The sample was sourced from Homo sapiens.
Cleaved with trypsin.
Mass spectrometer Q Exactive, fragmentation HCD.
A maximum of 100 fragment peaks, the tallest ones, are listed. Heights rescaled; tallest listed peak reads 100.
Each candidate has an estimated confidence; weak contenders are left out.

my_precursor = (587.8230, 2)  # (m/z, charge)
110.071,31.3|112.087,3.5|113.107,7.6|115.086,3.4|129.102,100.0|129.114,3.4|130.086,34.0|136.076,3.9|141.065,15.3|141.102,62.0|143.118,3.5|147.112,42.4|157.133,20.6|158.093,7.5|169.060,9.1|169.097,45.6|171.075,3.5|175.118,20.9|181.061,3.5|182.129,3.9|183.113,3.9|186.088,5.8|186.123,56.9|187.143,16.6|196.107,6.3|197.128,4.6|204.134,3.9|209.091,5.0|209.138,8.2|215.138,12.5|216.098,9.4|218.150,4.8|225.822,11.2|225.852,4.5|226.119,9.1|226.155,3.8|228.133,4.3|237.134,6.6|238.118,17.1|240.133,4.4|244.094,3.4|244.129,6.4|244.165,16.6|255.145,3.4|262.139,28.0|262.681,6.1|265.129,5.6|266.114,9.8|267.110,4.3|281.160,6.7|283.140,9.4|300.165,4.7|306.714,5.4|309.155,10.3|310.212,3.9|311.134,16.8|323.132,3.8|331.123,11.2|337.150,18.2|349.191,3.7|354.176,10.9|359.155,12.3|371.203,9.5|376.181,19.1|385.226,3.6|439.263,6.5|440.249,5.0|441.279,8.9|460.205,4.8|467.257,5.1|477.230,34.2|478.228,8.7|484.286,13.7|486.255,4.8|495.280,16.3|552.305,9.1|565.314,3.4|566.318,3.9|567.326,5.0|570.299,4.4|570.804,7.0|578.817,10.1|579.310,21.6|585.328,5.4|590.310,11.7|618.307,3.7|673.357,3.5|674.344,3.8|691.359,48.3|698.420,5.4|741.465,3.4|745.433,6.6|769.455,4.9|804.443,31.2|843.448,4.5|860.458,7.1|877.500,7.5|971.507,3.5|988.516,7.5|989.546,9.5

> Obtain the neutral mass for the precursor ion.
The neutral mass is 1173.631 Da, from (m/z − 1.00728) × 2.

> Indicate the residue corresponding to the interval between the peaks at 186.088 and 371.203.
Observed 185.115, residue mass 185.116, matched to lysine (K) with carbamidomethylation.

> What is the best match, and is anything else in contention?
ANK(cam)ITITNDK
Confidence: 0.90

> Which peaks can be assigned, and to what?
129.102 → y1-H2O+
130.086 → y1-NH3+
147.112 → y1+
158.093 → a2+
169.060 → b2-NH3+
186.088 → b2+
244.129 → y2-H2O+
262.139 → y2+
331.123 → TND internal
354.176 → b3-NH3+
359.155 → y3-NH3+
371.203 → b3+
376.181 → y3+
460.205 → y4-NH3+
467.257 → b4-NH3+
477.230 → y4+
484.286 → b4+
495.280 → y8++
552.305 → y9++
567.326 → b5-H2O+
578.817 → p-H2O++
579.310 → p-NH3++
585.328 → b5+
590.310 → y5+
673.357 → y6-H2O+
691.359 → y6+
698.420 → b6+
804.443 → y7+

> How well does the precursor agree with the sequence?
Error in ppm: -3.3 (calculated m/z 587.8250).

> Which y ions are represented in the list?
y1, y2, y3, y4, y5, y6, y7, y8 and y9.

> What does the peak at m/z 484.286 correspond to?
The ion observed at m/z 484.286 is b4+. It represents the first 4 residues (ANKI), charge 1+.

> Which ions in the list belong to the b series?
b2, b3, b4, b5 and b6.